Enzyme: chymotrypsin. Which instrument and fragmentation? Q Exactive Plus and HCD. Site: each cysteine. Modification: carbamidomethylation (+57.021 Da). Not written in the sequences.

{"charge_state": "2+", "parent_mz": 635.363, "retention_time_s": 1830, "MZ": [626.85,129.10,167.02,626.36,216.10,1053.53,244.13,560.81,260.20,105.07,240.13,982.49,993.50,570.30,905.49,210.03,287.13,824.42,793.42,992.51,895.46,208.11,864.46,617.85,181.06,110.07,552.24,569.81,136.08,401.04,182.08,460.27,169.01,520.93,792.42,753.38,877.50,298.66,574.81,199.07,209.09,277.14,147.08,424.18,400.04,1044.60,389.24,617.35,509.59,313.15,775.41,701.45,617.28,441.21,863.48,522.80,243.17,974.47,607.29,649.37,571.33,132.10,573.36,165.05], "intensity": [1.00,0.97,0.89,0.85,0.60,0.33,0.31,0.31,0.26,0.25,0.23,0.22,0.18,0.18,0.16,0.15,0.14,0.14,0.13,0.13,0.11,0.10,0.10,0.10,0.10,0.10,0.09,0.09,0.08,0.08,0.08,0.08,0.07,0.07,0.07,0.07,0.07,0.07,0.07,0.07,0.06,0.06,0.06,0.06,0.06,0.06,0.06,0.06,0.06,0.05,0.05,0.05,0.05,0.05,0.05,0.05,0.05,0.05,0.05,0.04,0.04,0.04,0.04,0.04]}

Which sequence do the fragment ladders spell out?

The precursor at m/z 635.363, charge 2+, has a neutral mass of 1268.711 Da.

y series, read from the C-terminus, beginning at water plus a proton (19.018):
y1 132.10: +113.08 = L/I
y2 260.20: +128.10 = K
y3 389.24: +129.04 = E
y4 460.27: +71.03 = A
y5 573.36: +113.09 = L/I
y6 701.45: +128.09 = K
y? 1044.60: +343.15 = a gap, not read here
Delta (MH+ - last y): 225.12 = possibly P + Q (order not shown)

b ions read from the N-terminal end; the starting point is a proton (1.007):
b? 313.15: +312.14 = a gap, not read here
b? 441.21: +128.06 = Q

Across the two ladders, b 313.15 to the complement of y 1044.60: 87.02 = S
Across the two ladders, b 441.21 to the complement of y 701.45: 128.07 = Q

From these steps alone: <gap 225.12>SQQKLAEKL. L is written for L/I.

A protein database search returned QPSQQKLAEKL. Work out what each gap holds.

225.12: QP, 225.111 by calculation
Calculated mass 1268.709 Da; observed 1268.711 Da.

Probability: 99%
Peak identities:
* 132.10 = y1
* 260.20 = y2
* 389.24 = y3
* 460.27 = y4
* 573.36 = y5
* 701.45 = y6
* 1044.60 = y9
* 522.80 = y9^2
* 571.33 = y10^2
* 313.15 = b3
* 441.21 = b4
* 569.81 = b10^2
* 243.17 = y2-NH3
* 208.11 = b2-H2O
* 209.09 = b2-NH3
* 424.18 = b4-NH3
* 552.24 = b5-NH3
* 793.42 = b7-NH3
* 863.48 = b8-H2O
* 864.46 = b8-NH3
* 992.51 = b9-H2O
* 993.50 = b9-NH3
* 560.81 = b10-H2O^2
* 626.36 = parent-H2O^2
* 626.85 = parent-NH3^2